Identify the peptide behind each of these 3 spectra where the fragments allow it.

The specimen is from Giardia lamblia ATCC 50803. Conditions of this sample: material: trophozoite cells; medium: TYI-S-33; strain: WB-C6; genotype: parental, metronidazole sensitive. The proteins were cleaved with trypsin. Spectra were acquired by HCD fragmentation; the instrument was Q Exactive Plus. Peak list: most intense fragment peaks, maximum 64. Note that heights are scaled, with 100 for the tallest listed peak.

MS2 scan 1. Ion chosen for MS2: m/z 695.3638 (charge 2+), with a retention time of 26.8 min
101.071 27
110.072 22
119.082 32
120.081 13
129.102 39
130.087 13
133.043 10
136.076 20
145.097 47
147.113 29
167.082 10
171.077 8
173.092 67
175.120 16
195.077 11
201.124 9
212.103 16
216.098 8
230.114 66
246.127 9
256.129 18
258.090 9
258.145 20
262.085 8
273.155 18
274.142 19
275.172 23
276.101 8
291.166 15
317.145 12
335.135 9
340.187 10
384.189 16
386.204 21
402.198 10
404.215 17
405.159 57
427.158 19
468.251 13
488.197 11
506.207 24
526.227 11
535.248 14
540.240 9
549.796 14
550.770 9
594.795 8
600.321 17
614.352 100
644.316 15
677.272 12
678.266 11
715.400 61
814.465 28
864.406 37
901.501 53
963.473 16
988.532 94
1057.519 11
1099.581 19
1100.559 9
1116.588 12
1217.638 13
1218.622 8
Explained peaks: {"y1": 147.113, "y2": 275.172, "y3": 404.215, "y5": 614.352, "y6": 715.400, "y7": 814.465, "y8": 901.501, "y9": 988.532, "y10": 1116.588, "y11": 1217.638, "b2": 173.092, "b3": 274.142, "b4": 402.198, "y1-H2O": 129.102, "y1-NH3": 130.087, "y2-NH3": 258.145, "y3-H2O": 386.204, "y10-H2O²⁺": 549.796, "y11-H2O²⁺": 600.321, "b3-H2O": 256.129, "b4-H2O": 384.189, "a2": 145.097, "internal-VT": 201.124, "internal-TQ-H2O": 212.103, "internal-QS": 216.098, "internal-TQ": 230.114, "internal-TQS": 317.145, "internal-PIE": 340.187, "immonium Q": 101.071}
Leading candidate: TATQSSVTPIEQK - 99%

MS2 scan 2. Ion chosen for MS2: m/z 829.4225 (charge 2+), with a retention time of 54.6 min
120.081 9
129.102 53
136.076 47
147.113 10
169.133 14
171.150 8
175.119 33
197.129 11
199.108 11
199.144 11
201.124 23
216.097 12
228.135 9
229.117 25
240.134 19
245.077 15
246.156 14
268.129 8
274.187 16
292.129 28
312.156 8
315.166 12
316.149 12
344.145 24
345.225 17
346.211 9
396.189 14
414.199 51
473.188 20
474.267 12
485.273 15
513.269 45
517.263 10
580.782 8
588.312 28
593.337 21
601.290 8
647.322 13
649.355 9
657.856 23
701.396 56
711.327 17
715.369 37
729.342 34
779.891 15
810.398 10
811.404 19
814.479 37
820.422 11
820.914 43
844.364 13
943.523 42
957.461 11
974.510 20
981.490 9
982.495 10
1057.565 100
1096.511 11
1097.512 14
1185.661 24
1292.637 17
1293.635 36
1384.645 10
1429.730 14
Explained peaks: {"y1": 175.119, "y2": 246.156, "y3": 345.225, "y4": 474.267, "y5": 588.312, "y6": 701.396, "y7": 814.479, "y8": 943.523, "y9": 1057.565, "y10": 1185.661, "y10²⁺": 593.337, "y11²⁺": 657.856, "y12": 1429.730, "y12²⁺": 715.369, "y13²⁺": 779.891, "b2": 229.117, "b3": 344.145, "b4": 473.188, "b5": 601.290, "b7": 844.364, "b8": 957.461, "a2": 201.124, "a3": 316.149, "prec-H2O²⁺": 820.422, "prec-NH3²⁺": 820.914, "internal-LN": 228.135, "internal-ED": 245.077, "internal-NEVA": 414.199, "internal-KNEI": 485.273}
Leading candidate: VEDEKNEILNEVAR - 99%

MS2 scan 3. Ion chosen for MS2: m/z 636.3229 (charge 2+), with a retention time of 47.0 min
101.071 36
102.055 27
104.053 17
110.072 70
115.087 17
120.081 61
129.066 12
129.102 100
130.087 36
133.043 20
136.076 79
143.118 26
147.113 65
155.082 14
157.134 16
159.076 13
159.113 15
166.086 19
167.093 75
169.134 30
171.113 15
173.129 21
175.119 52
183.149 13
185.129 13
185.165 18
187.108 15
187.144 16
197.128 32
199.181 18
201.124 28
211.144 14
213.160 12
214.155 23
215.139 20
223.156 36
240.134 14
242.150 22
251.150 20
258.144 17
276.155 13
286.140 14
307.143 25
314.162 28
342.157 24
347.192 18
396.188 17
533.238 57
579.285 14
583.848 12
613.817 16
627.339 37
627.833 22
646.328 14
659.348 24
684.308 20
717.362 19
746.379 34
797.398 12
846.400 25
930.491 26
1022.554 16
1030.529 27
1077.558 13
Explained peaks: {"y1": 147.113, "y2": 276.155, "y3": 347.192, "y8": 930.491, "y9": 1077.558, "b2": 342.157, "b5": 684.308, "b6": 797.398, "y1-H2O": 129.102, "y1-NH3": 130.087, "y2-H2O": 258.144, "a1": 167.093, "a2": 314.162, "immonium Q": 101.071, "immonium E": 102.055, "immonium H": 110.072, "immonium F": 120.081}
Leading candidate: H[Carbamidomethyl]FINDLQAEK - 60%; or [Carbamidomethyl]-HFINDLQAEK - 25%
The peaks do not settle the modification site.